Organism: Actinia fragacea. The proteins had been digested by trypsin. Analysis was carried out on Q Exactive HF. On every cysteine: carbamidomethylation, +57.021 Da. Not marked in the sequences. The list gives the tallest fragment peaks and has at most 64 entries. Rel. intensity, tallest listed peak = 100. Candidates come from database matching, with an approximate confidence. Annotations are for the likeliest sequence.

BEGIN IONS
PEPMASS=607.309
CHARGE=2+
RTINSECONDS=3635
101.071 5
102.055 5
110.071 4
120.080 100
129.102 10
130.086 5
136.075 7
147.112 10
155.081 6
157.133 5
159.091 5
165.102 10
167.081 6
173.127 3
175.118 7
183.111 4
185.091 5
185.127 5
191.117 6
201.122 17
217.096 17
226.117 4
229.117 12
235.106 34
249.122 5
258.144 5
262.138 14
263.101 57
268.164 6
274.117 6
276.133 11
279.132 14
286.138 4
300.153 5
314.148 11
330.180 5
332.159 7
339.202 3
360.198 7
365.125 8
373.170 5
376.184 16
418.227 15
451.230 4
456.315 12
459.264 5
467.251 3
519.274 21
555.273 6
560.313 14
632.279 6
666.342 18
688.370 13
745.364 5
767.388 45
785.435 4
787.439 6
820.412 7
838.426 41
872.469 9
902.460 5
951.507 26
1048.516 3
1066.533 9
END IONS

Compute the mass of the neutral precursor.
The m/z less the proton mass (1.00728), all multiplied by 2, is 1212.603 Da.

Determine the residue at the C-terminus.
It is lysine (K).

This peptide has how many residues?
It contains 11 residues.

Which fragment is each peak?
ion	m/z
immonium F	120.080
y1-18	129.102
y1-17	130.086
y1	147.112
internal LA-28	157.133
internal LA	185.127
internal DL-28	201.122
internal DL	229.117
a2	235.106
internal TF	249.122
internal TGV	258.144
y2	262.138
b2	263.101
internal DLA	300.153
internal TGVD	373.170
b3	376.184
y4	418.227
y9-18^2+	467.251
y5	519.274
y6	666.342
y7	767.388
y8-18	820.412
y8	838.426
y9	951.507
y10-18	1048.516
y10	1066.533

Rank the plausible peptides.
FDLATFTGVDK
Confidence in the match: 99%
Close rivals: n/a

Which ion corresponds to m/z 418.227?
The peak at m/z 418.227 is assigned to y4, which represents the last 4 residues (GVDK), charge 1+.

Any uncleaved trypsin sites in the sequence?
Missed sites: 0.

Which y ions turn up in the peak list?
y1, y2, y4, y5, y6, y7, y8, y9 and y10.

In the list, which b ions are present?
b2 and b3.